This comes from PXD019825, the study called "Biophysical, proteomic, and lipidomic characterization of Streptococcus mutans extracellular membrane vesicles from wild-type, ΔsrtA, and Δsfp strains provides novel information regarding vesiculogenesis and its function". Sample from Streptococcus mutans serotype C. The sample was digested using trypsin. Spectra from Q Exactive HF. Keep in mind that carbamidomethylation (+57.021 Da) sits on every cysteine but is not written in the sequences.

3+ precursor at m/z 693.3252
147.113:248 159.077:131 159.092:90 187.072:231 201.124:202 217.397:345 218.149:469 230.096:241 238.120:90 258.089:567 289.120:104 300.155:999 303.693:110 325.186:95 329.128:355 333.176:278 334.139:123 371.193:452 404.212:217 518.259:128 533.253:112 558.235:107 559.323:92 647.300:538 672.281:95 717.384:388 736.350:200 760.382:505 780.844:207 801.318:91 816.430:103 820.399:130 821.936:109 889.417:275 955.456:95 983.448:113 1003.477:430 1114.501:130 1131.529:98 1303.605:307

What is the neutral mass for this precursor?
By the relation M = (m/z − 1.00728) × 3, M is 2076.954 Da.

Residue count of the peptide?
19 residues long.

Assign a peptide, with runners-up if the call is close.
1. ADLAFPCATQNELNEADAK: high, 90%

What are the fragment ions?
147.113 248 y1
159.077 131 a2
159.092 90 none
187.072 231 b2
201.124 202 y2-NH3
217.397 345 none
218.149 469 y2
230.096 241 internal-PC-CO
238.120 90 none
258.089 567 internal-PC
289.120 104 none
300.155 999 b3
303.693 110 none
325.186 95 none
329.128 355 internal-PCA
333.176 278 y3
334.139 123 none
371.193 452 b4
404.212 217 y4
518.259 128 b5
533.253 112 y5
558.235 107 internal-PCATQ
559.323 92 none
647.300 538 y6
672.281 95 none
717.384 388 none
736.350 200 none
760.382 505 y7
780.844 207 y14^2
801.318 91 none
816.430 103 none
820.399 130 none
821.936 109 none
889.417 275 y8
955.456 95 none
983.448 113 none
1003.477 430 y9
1114.501 130 y10-NH3
1131.529 98 y10
1303.605 307 y12

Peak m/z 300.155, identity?
The ion b3 gives the peak at m/z 300.155; it corresponds to the first 3 residues (ADL), charge 1+.

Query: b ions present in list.
b2, b3, b4 and b5.